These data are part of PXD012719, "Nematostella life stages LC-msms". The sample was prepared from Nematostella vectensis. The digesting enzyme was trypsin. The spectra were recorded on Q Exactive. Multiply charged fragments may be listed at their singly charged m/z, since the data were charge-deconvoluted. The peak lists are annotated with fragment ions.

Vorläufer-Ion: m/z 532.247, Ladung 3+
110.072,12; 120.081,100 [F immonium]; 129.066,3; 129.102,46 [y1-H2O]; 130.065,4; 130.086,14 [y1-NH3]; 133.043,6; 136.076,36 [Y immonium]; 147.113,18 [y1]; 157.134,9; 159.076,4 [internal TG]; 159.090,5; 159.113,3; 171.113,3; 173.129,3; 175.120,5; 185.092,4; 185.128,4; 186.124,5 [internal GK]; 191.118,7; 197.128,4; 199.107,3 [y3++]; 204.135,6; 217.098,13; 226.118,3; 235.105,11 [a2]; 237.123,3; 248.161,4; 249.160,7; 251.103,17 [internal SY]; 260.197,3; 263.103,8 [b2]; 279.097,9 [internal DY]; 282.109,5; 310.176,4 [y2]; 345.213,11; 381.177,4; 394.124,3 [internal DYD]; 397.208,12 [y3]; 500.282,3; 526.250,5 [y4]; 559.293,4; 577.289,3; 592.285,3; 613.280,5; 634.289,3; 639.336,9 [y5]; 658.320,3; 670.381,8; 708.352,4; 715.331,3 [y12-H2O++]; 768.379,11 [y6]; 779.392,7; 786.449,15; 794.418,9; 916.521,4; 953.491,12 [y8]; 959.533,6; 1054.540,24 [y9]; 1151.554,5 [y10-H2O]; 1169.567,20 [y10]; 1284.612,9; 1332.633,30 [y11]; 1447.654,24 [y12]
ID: FDYDTGKELESYK (confidence 99%)
Modified residues: none
Formula: C72H103N15O26
Calculated monoisotopic mass: 1593.7199 Da
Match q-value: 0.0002
Organism: Nematostella vectensis